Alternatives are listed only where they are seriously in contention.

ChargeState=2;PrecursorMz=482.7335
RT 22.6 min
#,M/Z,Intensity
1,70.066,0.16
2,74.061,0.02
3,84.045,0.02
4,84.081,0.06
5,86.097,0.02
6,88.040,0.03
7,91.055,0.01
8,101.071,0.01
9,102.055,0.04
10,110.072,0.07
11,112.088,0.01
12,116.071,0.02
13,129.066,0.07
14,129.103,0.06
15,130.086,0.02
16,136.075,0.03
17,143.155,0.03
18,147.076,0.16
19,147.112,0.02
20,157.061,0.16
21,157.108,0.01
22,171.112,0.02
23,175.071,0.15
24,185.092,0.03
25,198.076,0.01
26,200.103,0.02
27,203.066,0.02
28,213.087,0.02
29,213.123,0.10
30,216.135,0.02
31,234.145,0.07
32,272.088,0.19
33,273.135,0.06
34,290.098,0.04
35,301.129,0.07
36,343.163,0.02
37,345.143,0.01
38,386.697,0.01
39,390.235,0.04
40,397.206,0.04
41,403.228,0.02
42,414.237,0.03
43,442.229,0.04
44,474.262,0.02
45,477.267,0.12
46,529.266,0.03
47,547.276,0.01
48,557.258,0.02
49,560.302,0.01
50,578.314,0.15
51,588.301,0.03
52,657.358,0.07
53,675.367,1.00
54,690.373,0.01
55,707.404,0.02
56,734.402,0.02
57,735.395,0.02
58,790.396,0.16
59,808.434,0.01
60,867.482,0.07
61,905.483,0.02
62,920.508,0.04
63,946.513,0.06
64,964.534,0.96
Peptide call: SSDPTSGVSK [99%]
Chemical formula: C38H65N11O18
Precursor mass error: +1.6 ppm
Matched intensity: 57%
Bonds covered: 7 of 9
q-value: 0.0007
From protein: Tigger transposable element-derived protein 2 (TIGD2, Q4W5G0)
Taxon: Homo sapiens
Observed mass: 963.452 Da
Order not fixed by the main ion series: G7-V8
Peak identities: 70.066 P immonium, 74.061 T immonium, 84.081 K-NH3 immonium, 88.040 D immonium, 129.103 y1-H2O+, 130.086 y1-NH3+, 147.076 a2+, 147.112 y1+, 157.061 b2-H2O+, 175.071 b2+, 185.092 internal DP-CO, 203.066 internal SD, 213.087 internal DP, 216.135 y2-H2O+, 234.145 y2+, 272.088 b3-H2O+, 290.098 b3+, 343.163 internal PTSG, 386.697 y8-H2O++, 390.235 y4+, 442.229 internal PTSGV, 477.267 y5+, 560.302 y6-H2O+, 578.314 y6+, 657.358 y7-H2O+, 675.367 y7+, 790.396 y8+

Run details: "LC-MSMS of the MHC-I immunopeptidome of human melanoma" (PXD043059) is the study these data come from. Material from Homo sapiens was analysed. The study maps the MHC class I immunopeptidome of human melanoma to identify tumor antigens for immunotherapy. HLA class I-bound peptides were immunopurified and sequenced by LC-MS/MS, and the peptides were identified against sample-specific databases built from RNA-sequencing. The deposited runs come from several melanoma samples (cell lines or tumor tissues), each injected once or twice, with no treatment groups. Prep note: protease digestion skipped. Measured on orbitrap.